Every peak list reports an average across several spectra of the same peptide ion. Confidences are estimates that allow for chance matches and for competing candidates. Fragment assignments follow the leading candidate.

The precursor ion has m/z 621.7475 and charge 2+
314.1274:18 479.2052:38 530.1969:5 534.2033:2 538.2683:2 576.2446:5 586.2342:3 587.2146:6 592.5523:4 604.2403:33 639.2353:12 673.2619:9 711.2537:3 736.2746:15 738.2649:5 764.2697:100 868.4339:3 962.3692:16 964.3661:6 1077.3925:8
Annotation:
479.21 → y4
639.24 → y5 +C(+57.02)
604.24 → b5
764.27 → b6 +C(+57.02)
962.37 → b8 +PT
1077.39 → b9 +D
586.23 → b5-H2O
587.21 → b5-NH3
530.20 → b9-H2O++
576.24 → a5
736.27 → a6
314.13 → internal-PTD
Proposed peptides:
  RC(+57.02)ESAC(+57.02)PTDF (confidence 90%)
Chemical formula: C49H75N15O19S2
Monoisotopic mass: 1241.4805 Da
Cleavages seen: 4 of 9
Protein: Photosystem I iron-sulfur center (psaC, P11601)
Position in protein: 53-62
Residues the ladder does not order: R1-A5, P7-T8

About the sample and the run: Taxonomy: Zea mays. Fragmentation was done with CID.